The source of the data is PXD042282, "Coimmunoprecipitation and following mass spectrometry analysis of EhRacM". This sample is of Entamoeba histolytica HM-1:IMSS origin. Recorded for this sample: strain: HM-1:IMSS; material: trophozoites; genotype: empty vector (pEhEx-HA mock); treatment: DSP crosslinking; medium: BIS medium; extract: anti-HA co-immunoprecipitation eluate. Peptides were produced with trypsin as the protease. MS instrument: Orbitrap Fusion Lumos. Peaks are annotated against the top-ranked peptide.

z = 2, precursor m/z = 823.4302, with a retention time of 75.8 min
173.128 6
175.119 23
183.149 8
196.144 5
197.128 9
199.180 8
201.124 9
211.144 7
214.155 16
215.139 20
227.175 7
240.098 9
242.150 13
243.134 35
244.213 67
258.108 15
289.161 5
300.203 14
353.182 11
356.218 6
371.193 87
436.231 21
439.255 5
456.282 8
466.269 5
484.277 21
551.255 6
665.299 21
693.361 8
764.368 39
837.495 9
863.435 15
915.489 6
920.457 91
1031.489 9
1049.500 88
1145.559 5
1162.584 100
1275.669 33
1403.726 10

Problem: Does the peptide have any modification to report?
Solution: Nope.

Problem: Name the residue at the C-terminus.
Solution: The residue is arginine (R).

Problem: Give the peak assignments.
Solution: 175.119 (y1) | 199.180 (internal-IL-CO) | 214.155 (internal-QI-CO) | 215.139 (a2) | 227.175 (internal-IL) | 240.098 (internal-EQ-H2O) | 242.150 (internal-QI) | 243.134 (b2) | 258.108 (internal-EQ) | 289.161 (y2) | 353.182 (b3-H2O) | 356.218 (internal-ILE) | 371.193 (b3) | 436.231 (y3) | 456.282 (a4) | 466.269 (b4-H2O) | 484.277 (b4) | 551.255 (y4) | 665.299 (y5) | 693.361 (y12-H2O 2+) | 764.368 (y6) | 863.435 (y7) | 920.457 (y8) | 1031.489 (y9-H2O) | 1049.500 (y9) | 1145.559 (y10-NH3) | 1162.584 (y10) | 1275.669 (y11) | 1403.726 (y12)

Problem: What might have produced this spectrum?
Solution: IEQILEGVVNDFNR
Chance of being right: 0.99
Lower-ranked matches: none

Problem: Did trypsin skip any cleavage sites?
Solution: Count: 0.

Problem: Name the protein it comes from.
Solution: SPRY domain-containing protein (EHI_119370, C4M4Y5), residues 95 to 108.

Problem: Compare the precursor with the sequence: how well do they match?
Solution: From the calculated m/z, 823.4308, an error of -0.8 ppm follows.